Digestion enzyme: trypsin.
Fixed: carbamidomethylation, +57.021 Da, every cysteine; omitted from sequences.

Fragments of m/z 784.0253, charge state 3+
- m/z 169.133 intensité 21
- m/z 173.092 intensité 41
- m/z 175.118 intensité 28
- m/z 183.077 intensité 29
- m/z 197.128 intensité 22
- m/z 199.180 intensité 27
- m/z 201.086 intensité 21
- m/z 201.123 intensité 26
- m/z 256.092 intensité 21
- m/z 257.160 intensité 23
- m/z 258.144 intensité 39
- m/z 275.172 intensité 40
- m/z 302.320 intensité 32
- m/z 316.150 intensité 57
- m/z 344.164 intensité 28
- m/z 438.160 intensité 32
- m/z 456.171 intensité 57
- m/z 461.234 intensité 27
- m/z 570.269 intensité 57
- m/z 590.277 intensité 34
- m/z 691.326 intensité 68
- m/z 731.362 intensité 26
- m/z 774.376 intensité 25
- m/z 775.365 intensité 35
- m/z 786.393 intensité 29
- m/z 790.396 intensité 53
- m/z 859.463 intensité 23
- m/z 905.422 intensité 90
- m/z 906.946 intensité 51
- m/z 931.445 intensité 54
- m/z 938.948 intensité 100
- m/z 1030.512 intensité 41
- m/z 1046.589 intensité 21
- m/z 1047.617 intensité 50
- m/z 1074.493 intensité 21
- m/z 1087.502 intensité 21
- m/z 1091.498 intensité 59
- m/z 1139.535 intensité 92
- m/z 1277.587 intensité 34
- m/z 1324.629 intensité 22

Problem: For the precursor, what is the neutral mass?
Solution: 2349.054 Da; that is (m/z − 1.00728) times 3.

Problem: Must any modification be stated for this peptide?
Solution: Yes: oxidation on M8.

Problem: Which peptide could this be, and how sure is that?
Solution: EADGTPVM[Oxidation]KQWWDVTEADQK [98%]

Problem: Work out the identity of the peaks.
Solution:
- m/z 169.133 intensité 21 PV-CO internal
- m/z 173.092 intensité 41 a2
- m/z 175.118 intensité 28 unassigned
- m/z 183.077 intensité 29 b2-H2O
- m/z 197.128 intensité 22 PV internal
- m/z 199.180 intensité 27 unassigned
- m/z 201.086 intensité 21 b2
- m/z 201.123 intensité 26 VT internal
- m/z 256.092 intensité 21 unassigned
- m/z 257.160 intensité 23 y2-H2O
- m/z 258.144 intensité 39 y2-NH3
- m/z 275.172 intensité 40 y2
- m/z 302.320 intensité 32 unassigned
- m/z 316.150 intensité 57 DVT internal
- m/z 344.164 intensité 28 PVM[Oxidation] internal
- m/z 438.160 intensité 32 unassigned
- m/z 456.171 intensité 57 b5-H2O
- m/z 461.234 intensité 27 y4
- m/z 570.269 intensité 57 unassigned
- m/z 590.277 intensité 34 y5
- m/z 691.326 intensité 68 y6
- m/z 731.362 intensité 26 unassigned
- m/z 774.376 intensité 25 unassigned
- m/z 775.365 intensité 35 unassigned
- m/z 786.393 intensité 29 PVM[Oxidation]KQW internal
- m/z 790.396 intensité 53 y7
- m/z 859.463 intensité 23 unassigned
- m/z 905.422 intensité 90 y8
- m/z 906.946 intensité 51 y15-CH4SO^2+
- m/z 931.445 intensité 54 unassigned
- m/z 938.948 intensité 100 y15^2+
- m/z 1030.512 intensité 41 unassigned
- m/z 1046.589 intensité 21 unassigned
- m/z 1047.617 intensité 50 unassigned
- m/z 1074.493 intensité 21 unassigned
- m/z 1087.502 intensité 21 unassigned
- m/z 1091.498 intensité 59 y9
- m/z 1139.535 intensité 92 unassigned
- m/z 1277.587 intensité 34 y10
- m/z 1324.629 intensité 22 unassigned